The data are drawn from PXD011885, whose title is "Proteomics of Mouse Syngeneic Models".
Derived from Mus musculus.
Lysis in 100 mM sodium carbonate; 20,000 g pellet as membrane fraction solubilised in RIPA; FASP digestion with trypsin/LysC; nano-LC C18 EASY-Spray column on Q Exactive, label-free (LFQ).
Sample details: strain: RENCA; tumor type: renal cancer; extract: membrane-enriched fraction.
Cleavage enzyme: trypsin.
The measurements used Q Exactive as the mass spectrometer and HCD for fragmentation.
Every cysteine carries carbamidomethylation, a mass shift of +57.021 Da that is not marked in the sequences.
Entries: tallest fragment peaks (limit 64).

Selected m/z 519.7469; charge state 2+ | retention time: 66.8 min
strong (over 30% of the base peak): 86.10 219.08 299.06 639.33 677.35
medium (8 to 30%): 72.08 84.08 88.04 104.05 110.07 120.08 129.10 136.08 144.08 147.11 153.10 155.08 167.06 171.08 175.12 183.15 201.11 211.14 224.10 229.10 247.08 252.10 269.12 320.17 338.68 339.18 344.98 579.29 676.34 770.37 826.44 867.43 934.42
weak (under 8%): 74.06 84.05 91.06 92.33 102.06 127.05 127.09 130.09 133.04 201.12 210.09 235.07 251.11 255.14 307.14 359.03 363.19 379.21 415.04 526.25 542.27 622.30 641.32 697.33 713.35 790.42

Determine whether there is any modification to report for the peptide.
No, none to report.

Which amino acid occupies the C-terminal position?
The residue is arginine (R).

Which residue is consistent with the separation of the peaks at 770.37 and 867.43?
A residue mass of 97.05, that of proline (P), matches the observed gap of 97.06.

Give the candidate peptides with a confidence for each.
1. NGPMPYGFR	firm, 99%

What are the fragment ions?
y1	175.12
y3	379.21
y4	542.27
y5	639.33
y5++	320.17
y6	770.37
y7	867.43
b3	269.12
y5-NH3	622.30
b3-H2O	251.11
b3-NH3	252.10
a2	144.08
immonium M	104.05
immonium F	120.08
immonium Y	136.08

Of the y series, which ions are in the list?
y1, y3, y4, y5, y6 and y7.

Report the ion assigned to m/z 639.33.
The ion y5 accounts for m/z 639.33: the last 5 residues (PYGFR), charge 1+.